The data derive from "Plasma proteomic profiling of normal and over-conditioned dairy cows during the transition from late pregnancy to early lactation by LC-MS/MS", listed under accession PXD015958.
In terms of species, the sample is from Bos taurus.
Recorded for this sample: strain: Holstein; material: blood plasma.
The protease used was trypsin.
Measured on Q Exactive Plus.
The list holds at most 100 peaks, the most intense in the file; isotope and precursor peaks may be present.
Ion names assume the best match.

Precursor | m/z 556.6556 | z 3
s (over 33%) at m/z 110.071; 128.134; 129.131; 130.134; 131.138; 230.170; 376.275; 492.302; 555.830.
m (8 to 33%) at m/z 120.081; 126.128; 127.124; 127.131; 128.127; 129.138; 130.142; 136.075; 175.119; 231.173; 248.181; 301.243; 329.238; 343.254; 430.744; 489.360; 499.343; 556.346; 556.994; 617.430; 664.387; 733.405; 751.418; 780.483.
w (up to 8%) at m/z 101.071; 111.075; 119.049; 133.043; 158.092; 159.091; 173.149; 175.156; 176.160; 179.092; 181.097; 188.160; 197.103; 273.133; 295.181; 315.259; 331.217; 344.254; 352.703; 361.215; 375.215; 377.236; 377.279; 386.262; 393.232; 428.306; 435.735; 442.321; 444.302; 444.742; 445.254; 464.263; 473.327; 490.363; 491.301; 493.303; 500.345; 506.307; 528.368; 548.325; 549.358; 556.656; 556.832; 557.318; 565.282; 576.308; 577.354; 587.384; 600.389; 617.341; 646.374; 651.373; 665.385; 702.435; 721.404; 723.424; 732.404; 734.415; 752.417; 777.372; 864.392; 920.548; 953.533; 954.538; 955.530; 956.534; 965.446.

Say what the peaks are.
| m/z | ion |
|---|---|
| 376.275 | y1 +K(+229.16) |
| 489.360 | y2 +L |
| 780.483 | y4 +YQ |
| 377.236 | b1 +(+229.16)-F |
| 577.354 | b3 +SI |
| 664.387 | b4 +S |
| 751.418 | b5 +S |
| 444.742 | b6 2+ +H |
| 600.389 | y3-NH3 |
| 733.405 | b5-H2O |
| 435.735 | b6-H2O 2+ |
| 549.358 | a3 |
| 723.424 | a5 |
| 556.656 | precursor 3+ |
| 101.071 | immonium Q |
| 110.071 | immonium H |
| 120.081 | immonium F |
| 136.075 | immonium Y |
| 230.170 | cleaved tag |
| 126.128 | reporter ion |
| 127.124 | reporter ion |
| 127.131 | reporter ion |
| 128.127 | reporter ion |
| 128.134 | reporter ion |
| 129.131 | reporter ion |
| 129.138 | reporter ion |
| 130.134 | reporter ion |
| 130.142 | reporter ion |
| 131.138 | reporter ion |
| 111.075 | immonium H iso1 |
| 231.173 | cleaved tag iso1 |
| 377.279 | y1 iso1 |
| 490.363 | y2 iso1 |
| 665.385 | b4 iso1 |
| 734.415 | b5-H2O iso1 |
| 752.417 | b5 iso1 |

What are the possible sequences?
(+229.16)-FSISSHYQLK(+229.16)
Conf.: 99%